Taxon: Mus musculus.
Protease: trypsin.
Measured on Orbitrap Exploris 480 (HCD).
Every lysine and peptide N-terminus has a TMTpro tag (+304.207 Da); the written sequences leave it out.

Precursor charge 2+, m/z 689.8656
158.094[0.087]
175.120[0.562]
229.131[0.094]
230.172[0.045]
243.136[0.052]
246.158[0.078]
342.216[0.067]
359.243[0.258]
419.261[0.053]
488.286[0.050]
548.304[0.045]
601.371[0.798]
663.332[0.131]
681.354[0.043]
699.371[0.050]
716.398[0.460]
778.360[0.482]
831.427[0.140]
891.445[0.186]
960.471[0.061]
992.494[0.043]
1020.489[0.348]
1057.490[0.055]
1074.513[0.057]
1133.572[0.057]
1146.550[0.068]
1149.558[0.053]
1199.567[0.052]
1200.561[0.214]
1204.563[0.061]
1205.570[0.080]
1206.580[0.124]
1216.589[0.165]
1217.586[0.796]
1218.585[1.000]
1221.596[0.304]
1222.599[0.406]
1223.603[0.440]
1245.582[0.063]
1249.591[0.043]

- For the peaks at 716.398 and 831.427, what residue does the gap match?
  The step is 115.029; aspartate (D) has residue mass 115.027 and matches it.

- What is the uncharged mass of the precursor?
  The value is 1377.717 Da, the product of (m/z − 1.00728) and 2.

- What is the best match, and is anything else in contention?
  {"NEDDLELAR": "99%"}

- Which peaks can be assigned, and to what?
  y1 = 175.12 | y2 = 246.16 | y3 = 359.24 | y4 = 488.29 | y5 = 601.37 | y6 = 716.40 | y7 = 831.43 | y8 = 960.47 | b1 = 419.26 | b2 = 548.30 | b3 = 663.33 | b4 = 778.36 | b5 = 891.45 | b6 = 1020.49 | b7 = 1133.57 | y1-NH3 = 158.09 | y2-NH3 = 229.13 | y3-NH3 = 342.22 | y6-NH3 = 699.37 | a6 = 992.49 | precursor-NH3 2+ = 681.35 | int LE = 243.14